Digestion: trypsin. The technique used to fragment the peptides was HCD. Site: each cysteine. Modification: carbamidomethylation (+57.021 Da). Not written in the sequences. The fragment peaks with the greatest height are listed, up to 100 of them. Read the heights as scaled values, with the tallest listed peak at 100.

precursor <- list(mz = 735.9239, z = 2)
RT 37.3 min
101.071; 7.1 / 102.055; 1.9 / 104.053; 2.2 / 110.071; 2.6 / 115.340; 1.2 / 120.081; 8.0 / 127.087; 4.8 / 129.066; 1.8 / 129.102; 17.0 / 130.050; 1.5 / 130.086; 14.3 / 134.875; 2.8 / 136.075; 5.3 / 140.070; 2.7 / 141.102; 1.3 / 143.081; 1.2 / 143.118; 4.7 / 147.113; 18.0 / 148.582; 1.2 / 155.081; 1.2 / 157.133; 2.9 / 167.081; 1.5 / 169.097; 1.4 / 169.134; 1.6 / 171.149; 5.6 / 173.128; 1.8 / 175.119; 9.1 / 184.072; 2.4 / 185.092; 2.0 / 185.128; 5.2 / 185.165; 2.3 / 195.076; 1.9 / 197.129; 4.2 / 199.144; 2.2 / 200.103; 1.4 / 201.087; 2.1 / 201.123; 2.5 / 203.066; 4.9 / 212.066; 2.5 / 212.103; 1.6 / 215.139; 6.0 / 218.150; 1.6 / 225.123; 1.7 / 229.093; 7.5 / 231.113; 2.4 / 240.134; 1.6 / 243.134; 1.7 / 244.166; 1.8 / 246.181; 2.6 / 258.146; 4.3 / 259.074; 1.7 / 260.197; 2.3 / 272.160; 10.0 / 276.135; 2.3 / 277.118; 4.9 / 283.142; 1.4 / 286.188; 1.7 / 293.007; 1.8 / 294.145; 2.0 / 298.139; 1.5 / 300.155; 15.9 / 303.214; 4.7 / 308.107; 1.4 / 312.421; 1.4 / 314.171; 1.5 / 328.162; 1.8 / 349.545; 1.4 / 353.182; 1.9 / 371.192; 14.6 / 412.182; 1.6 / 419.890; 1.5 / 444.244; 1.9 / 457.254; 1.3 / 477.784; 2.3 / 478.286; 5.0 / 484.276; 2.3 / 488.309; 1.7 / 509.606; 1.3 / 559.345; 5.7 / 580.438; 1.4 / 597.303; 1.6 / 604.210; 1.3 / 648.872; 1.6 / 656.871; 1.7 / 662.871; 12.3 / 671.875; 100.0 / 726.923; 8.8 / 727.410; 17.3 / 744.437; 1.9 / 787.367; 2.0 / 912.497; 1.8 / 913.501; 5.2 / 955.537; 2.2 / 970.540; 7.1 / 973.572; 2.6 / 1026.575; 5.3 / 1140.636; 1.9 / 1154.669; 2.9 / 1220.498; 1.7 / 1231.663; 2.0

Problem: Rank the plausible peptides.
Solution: [Acetyl]-SGIALSRLAQERK (0.99)

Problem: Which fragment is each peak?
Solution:
ion	m/z
imm Q	101.071
a1	102.055
y1-H2O	129.102
b1	130.050
y1-NH3	130.086
y1	147.113
a3	272.160
y2-NH3	286.188
b3	300.155
y2	303.214
b4-H2O	353.182
b4	371.192
b5	484.276
b12++	662.871
precursor-H2O++	726.923
b7	727.410
y6	744.437
y8-NH3	970.540
y10-NH3	1154.669

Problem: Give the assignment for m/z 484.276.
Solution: The peak at m/z 484.276 is the ion b5, which here means the first 5 residues (SGIAL), charge 1+.